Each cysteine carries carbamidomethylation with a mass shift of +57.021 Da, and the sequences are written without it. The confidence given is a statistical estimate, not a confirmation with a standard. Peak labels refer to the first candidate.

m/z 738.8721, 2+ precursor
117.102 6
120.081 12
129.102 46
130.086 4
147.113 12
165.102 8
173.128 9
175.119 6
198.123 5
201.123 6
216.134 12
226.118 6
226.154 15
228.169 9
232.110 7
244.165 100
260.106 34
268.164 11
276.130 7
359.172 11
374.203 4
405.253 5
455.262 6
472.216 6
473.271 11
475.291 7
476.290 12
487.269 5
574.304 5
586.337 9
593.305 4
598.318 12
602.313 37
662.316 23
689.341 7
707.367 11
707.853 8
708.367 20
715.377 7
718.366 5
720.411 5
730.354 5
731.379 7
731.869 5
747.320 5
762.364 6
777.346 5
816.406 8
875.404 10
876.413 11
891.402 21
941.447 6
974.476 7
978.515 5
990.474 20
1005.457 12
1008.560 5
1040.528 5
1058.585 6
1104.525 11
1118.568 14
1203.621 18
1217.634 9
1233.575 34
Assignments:
129.102 → y1-H2O
130.086 → y1-NH3
147.113 → y1
226.154 → y2-H2O
232.110 → a2
244.165 → y2
260.106 → b2
359.172 → b3
487.269 → b4
586.337 → b5
689.341 → y12++
715.377 → b6
730.354 → precursor-NH3++
762.364 → y7
891.402 → y8
990.474 → y9
1217.634 → y11
1233.575 → b11
Ranked matches:
1. VCVKVESQSTDPK 99%
Modifications: only the fixed ones
Molecular formula: C61H105N17O23S
Monoisotopic mass: 1475.7290 Da
Mass error: +0.4 ppm
Share of listed intensity explained: 46%
Bond coverage: 8 of 12
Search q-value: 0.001
Taxon: Nasonia vitripennis
Precursor neutral mass: 1475.730 Da
Cleavage: one end was not made by the enzyme
Residues the ladder does not order: S7-D11

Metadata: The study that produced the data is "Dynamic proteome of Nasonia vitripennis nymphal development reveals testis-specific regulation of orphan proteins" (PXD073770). The sample originates from Nasonia vitripennis. Proteins were proteolysed with trypsin. Mass spectrometer used: Q Exactive HF.